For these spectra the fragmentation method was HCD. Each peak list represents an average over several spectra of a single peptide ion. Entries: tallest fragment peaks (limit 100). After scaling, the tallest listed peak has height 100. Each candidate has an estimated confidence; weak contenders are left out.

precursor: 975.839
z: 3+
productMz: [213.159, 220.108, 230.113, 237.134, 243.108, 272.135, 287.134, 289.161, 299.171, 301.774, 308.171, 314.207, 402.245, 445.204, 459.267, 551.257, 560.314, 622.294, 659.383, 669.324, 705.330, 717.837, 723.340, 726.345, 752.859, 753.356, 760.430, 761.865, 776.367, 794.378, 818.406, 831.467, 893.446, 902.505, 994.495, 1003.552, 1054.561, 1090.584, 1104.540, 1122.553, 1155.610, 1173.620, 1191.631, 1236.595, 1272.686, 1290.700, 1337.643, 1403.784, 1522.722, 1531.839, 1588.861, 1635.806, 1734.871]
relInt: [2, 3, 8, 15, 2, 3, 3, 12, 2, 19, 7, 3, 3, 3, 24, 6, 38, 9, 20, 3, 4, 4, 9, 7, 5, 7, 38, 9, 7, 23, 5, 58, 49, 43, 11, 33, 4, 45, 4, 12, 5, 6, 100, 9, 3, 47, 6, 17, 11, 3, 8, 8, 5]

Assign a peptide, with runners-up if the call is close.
{"VHAGGEATAVTQNTGGALVTSTAATVTGINR": "99%"}

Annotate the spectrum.
213.159 -> LV internal; 230.113 -> TQ internal; 237.134 -> b2; 243.108 -> QN internal; 272.135 -> y2-NH3; 287.134 -> TGGA internal; 289.161 -> y2; 299.171 -> GGAL internal; 308.171 -> b3; 314.207 -> LVT internal; 402.245 -> y3; 445.204 -> TQNT internal; 459.267 -> y4; 551.257 -> b6; 560.314 -> y5; 622.294 -> b7; 659.383 -> y6; 669.324 -> b14(2+); 705.330 -> b8-H2O; 717.837 -> b16-NH3(2+); 723.340 -> b8; 726.345 -> b16(2+); 752.859 -> b17-H2O(2+); 753.356 -> b17-NH3(2+); 760.430 -> y7; 761.865 -> b17(2+); 776.367 -> b9-H2O; 794.378 -> b9; 818.406 -> b18(2+); 831.467 -> y8; 893.446 -> b10; 902.505 -> y9; 994.495 -> b11; 1003.552 -> y10; 1090.584 -> y11; 1104.540 -> b12-H2O; 1122.553 -> b12; 1173.620 -> y12-H2O; 1191.631 -> y12; 1236.595 -> b13; 1272.686 -> y13-H2O; 1290.700 -> y13; 1337.643 -> b14; 1403.784 -> y14; 1522.722 -> b17; 1531.839 -> y16; 1588.861 -> y17; 1635.806 -> b18; 1734.871 -> b19

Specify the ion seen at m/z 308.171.
m/z 308.171 = b3; the first 3 residues (VHA), charge 1+.

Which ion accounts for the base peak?
The peak at m/z 1191.631 is the ion y12, which here means the last 12 residues (TSTAATVTGINR), charge 1+.

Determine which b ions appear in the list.
b2, b3, b6, b7, b8, b9, b10, b11, b12, b13, b14, b16, b17, b18 and b19.

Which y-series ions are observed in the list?
y2, y3, y4, y5, y6, y7, y8, y9, y10, y11, y12, y13, y14, y16 and y17.